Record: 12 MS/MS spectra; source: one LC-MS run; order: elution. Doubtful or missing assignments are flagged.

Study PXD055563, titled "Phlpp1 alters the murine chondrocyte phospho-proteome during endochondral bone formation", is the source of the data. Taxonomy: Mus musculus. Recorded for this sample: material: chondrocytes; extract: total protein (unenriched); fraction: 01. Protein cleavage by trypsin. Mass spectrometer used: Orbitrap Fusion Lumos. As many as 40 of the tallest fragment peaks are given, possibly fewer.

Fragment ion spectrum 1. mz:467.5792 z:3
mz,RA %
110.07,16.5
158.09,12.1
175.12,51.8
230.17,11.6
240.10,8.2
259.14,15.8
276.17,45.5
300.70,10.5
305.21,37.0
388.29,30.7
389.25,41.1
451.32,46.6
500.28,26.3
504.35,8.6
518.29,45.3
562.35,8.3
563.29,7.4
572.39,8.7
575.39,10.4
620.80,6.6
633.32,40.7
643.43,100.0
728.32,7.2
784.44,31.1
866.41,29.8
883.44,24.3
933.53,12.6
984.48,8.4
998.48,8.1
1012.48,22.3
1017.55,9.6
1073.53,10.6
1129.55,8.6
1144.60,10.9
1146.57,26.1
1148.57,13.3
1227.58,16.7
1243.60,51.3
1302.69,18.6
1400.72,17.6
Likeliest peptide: [TMTpro]-RRC[Trioxidation]DELTR, strong
Mods: a TMTpro tag on the N-terminus and trioxidation on C3
Cleavages seen: 5 of 7
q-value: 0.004
Peak assignments:
y1-NH3: 158.09
y1: 175.12
y2-NH3: 259.14
y2: 276.17
b2-NH3²⁺: 300.70
cleaved tag: 305.21
y3: 389.25
y4-H2O: 500.28
y4: 518.29
y5: 633.32
b4-NH3: 866.41
b4: 883.44
a5: 984.48
b5: 1012.48
precursor: 1400.72

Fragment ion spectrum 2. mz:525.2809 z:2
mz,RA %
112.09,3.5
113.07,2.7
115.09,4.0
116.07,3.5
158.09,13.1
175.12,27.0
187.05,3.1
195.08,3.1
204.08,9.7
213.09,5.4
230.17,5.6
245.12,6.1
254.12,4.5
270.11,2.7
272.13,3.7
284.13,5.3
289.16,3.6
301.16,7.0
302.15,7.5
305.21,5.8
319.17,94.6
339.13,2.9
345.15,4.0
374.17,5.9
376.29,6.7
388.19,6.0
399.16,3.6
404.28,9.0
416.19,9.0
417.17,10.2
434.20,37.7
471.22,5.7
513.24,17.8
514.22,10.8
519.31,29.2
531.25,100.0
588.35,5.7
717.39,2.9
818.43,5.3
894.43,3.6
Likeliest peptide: [TMTpro]-VDPN[Deamidated]GSR, very strong
Mods: a TMTpro tag on the N-terminus and deamidation on N4
Cleavages seen: 5 of 6
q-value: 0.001
Peak assignments:
R-NH3 immonium: 112.09
y1-NH3: 158.09
y1: 175.12
internal-DP: 213.09
y2-NH3: 245.12
internal-PN[Deamidated]G: 270.11
y3-H2O: 301.16
y3-NH3: 302.15
cleaved tag: 305.21
y3: 319.17
a1: 376.29
b1: 404.28
y4-H2O: 416.19
y4-NH3: 417.17
y4: 434.20
y5-H2O: 513.24
y5-NH3: 514.22
b2: 519.31
y5: 531.25

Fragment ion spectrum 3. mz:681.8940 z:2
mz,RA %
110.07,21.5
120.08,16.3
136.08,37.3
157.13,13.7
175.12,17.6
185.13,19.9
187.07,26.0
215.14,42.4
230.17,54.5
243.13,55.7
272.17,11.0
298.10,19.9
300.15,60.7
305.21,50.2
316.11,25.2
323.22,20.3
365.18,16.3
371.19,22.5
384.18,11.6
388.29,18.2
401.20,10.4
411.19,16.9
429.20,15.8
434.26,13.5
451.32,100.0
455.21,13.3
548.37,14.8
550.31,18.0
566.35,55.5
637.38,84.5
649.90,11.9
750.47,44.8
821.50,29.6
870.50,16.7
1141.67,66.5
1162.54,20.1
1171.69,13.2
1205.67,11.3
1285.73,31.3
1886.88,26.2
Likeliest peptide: LEGELALADK[TMTpro], very strong
Mods: a TMTpro tag on K10
Cleavages seen: 8 of 9
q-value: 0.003
Peak assignments:
internal-LA-CO: 157.13
internal-LA: 185.13
internal-EG: 187.07
a2: 215.14
b2: 243.13
internal-EGE-H2O: 298.10
b3: 300.15
cleaved tag: 305.21
internal-EGE: 316.11
internal-GELA: 371.19
a4: 401.20
b4-H2O: 411.19
b4: 429.20
y1: 451.32
y2: 566.35
y3: 637.38
y4: 750.47
y5: 821.50

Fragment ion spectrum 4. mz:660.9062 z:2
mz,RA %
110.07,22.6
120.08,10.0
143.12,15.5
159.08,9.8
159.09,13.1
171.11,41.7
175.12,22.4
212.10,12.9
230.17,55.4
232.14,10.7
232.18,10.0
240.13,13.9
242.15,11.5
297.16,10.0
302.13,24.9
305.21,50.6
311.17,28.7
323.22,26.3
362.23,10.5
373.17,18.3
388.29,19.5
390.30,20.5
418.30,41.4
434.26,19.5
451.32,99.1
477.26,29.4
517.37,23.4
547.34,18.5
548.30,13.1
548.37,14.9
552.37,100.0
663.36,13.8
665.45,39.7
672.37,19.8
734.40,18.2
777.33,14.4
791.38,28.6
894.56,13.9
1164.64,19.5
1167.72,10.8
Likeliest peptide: VAASVDLITK[TMTpro], very strong
Mods: a TMTpro tag on K10
Cleavages seen: 5 of 9
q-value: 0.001
Peak assignments:
a2: 143.12
b2: 171.11
b3: 242.15
internal-SVD: 302.13
cleaved tag: 305.21
b4-H2O: 311.17
internal-ASVD: 373.17
y1: 451.32
y2: 552.37
y3: 665.45

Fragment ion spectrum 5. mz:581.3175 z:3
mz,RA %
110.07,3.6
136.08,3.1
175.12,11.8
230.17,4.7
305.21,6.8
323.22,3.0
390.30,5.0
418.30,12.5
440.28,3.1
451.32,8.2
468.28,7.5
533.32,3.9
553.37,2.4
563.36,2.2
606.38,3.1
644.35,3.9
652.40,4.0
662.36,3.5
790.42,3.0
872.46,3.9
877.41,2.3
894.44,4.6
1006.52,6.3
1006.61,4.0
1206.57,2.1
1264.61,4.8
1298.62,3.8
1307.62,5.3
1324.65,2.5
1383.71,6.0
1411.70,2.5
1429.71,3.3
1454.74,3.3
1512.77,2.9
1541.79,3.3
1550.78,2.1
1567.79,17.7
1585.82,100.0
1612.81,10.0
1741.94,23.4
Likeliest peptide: [TMTpro]-ITSLEVENQNLR with a sodium ion in place of a proton (+21.982 Da) (unlocalised), strong
Peak assignments:
y1: 175.12
cleaved tag: 305.21
a1: 390.30
b1: 418.30
b3: 606.38
y5: 644.35
y7: 872.46
y10-NH3: 1206.57
y11-NH3: 1307.62
y11: 1324.65
b10: 1454.74
precursor: 1741.94

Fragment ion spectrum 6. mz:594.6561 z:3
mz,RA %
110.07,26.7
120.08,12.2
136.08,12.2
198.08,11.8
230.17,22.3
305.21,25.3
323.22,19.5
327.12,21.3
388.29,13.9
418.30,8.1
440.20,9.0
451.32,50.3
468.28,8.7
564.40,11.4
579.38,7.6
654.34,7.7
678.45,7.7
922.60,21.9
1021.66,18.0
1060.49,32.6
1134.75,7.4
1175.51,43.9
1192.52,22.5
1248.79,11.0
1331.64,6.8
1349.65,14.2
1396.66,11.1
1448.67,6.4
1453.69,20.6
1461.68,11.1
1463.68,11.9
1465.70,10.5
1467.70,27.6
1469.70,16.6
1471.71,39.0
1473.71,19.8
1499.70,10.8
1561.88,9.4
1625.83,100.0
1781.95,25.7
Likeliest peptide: unknown

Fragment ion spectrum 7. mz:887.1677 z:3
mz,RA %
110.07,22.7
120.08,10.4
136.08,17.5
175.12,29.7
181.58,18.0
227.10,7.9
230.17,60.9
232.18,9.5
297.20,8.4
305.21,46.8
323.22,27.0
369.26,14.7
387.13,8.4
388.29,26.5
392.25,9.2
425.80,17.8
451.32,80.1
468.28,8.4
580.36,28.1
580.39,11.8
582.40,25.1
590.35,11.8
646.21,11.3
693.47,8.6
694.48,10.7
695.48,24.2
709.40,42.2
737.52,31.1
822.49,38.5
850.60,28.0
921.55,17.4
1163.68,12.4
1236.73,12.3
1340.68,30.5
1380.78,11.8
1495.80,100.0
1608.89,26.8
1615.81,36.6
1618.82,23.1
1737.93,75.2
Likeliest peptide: [TMTpro]-K[TMTpro]LPC[Carbamidomethyl]ESGDLEVIEEK[TMTpro] selected as M+1, very strong
Mods: a TMTpro tag on the N-terminus, a TMTpro tag on K1, carbamidomethylation on C4 and a TMTpro tag on K15
Cleavages seen: 11 of 14
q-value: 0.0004
Peak assignments:
cleaved tag: 305.21
b1²⁺: 369.26
internal-PC[Carbamidomethyl]E: 387.13
b2²⁺: 425.80
y1: 451.32
y2: 580.36
internal-PC[Carbamidomethyl]ESGD: 646.21
y3: 709.40
b1: 737.52
y4: 822.49
b2: 850.60
y5: 921.55
y7: 1163.68
b5: 1236.73
b7: 1380.78
b8: 1495.80
b9: 1608.89
b10: 1737.93

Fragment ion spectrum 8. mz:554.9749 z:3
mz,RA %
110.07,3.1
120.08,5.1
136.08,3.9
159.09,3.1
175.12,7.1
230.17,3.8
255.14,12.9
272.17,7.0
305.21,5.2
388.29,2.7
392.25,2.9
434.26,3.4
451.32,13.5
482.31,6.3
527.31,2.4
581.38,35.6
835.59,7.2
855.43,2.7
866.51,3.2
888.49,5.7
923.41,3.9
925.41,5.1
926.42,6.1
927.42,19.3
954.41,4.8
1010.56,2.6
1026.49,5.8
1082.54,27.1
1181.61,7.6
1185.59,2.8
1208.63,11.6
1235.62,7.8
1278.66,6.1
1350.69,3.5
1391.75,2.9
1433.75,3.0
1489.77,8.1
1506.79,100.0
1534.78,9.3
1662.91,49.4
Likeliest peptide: [TMTpro]-IGGNEGIDVPIPR with a sodium ion in place of a proton (+21.982 Da); the site is not settled, strong
Peak assignments:
y1: 175.12
y2-NH3: 255.14
y2: 272.17
cleaved tag: 305.21
y4: 482.31
y5: 581.38
y8: 888.49
b8: 1082.54
b9: 1181.61
b10: 1278.66
b11: 1391.75
precursor: 1662.91

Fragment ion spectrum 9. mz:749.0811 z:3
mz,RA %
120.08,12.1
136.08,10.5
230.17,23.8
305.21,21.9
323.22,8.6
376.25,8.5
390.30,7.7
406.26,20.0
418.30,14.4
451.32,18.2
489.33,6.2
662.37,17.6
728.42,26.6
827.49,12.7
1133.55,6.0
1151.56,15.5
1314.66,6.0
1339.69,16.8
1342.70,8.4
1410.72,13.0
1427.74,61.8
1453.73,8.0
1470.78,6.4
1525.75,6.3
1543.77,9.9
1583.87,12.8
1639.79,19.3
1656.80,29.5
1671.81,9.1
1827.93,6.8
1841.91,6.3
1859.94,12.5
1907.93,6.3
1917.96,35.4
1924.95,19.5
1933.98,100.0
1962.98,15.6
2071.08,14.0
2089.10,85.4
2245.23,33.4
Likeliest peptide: unassigned

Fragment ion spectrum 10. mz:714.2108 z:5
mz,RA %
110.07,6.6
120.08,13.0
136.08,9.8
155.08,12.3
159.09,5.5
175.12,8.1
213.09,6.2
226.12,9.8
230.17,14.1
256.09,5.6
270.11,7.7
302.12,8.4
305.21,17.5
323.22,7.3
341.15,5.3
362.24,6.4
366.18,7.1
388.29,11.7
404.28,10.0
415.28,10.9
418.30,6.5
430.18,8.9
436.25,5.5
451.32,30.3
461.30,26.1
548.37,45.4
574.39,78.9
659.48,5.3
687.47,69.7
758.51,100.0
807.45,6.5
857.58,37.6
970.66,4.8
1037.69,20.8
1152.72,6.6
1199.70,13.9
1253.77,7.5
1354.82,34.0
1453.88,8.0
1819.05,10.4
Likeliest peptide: [TMTpro]-GVLIAVLDTGVDP[Oxidation]GAPGMQVTTDGK[TMTpro]PK[TMTpro] selected as M+2, weak; [TMTpro]-GVLIAVLDTGVDPGAP[Oxidation]GMQVTTDGK[TMTpro]PK[TMTpro] selected as M+2, weak; [TMTpro]-GVLIAVLDTGVDPGAPGM[Oxidation]QVTTDGK[TMTpro]PK[TMTpro] selected as M+2, very weak
Peak assignments (best match):
internal-PG: 155.08
internal-GAP: 226.12
cleaved tag: 305.21
b1: 362.24
y1: 451.32
b2: 461.30
y2: 548.37
b3: 574.39
a4: 659.48
b4: 687.47
b5: 758.51
b6: 857.58
b7: 970.66
y4: 1037.69
y5: 1152.72
y6: 1253.77
y7: 1354.82
y8: 1453.88

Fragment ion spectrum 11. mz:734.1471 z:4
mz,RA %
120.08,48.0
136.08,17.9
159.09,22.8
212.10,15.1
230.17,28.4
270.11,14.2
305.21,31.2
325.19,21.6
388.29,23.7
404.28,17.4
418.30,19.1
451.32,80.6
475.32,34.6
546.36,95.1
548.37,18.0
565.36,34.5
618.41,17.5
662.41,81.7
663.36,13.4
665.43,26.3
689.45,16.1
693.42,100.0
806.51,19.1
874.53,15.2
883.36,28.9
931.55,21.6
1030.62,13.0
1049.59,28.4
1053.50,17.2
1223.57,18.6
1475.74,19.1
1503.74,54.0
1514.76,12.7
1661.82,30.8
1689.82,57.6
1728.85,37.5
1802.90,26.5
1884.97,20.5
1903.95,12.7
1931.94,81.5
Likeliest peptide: [TMTpro]-GLAFIQDPDGYWIEILNPNK[TMTpro] with a sodium ion in place of a proton (+21.982 Da) (unlocalised), strong
Peak assignments:
F immonium: 120.08
Y immonium: 136.08
W immonium: 159.09
internal-NP: 212.10
cleaved tag: 305.21
internal-LNP: 325.19
y1: 451.32
b2: 475.32
b3: 546.36
y2: 565.36
y3: 662.41
a4: 665.43
b4: 693.42
b5: 806.51
b7: 1049.59
a11: 1475.74
b11: 1503.74
a12: 1661.82
b12: 1689.82
b13: 1802.90
y13: 1884.97
a14: 1903.95
b14: 1931.94

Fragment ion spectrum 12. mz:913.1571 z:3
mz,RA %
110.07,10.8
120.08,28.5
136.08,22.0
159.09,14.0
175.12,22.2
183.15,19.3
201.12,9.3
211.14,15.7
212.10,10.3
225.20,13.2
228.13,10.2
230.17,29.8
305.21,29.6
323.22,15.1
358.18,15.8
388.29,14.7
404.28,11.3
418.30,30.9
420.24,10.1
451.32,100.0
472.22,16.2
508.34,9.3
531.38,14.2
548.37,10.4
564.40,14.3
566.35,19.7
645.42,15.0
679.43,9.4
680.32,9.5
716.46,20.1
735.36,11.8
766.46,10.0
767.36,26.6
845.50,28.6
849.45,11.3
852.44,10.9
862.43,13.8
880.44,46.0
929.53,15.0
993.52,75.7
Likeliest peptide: [TMTpro]-DMESLLPLMNM[Oxidation]VIYSIDK[TMTpro] selected as M+1, weak; [TMTpro]-DMESLLPLM[Oxidation]NMVIYSIDK[TMTpro] selected as M+1, weak; [TMTpro]-DMESLLP[Oxidation]LMNMVIYSIDK[TMTpro] selected as M+1, very weak
Peak assignments (best match):
Y immonium: 136.08
internal-LP-CO: 183.15
internal-SL: 201.12
internal-LP: 211.14
cleaved tag: 305.21
b1: 420.24
y1: 451.32
y2: 566.35
y3: 679.43
b3: 680.32
y4: 766.46
b4: 767.36
a5: 852.44
b5-H2O: 862.43
b5: 880.44
y5: 929.53
b6: 993.52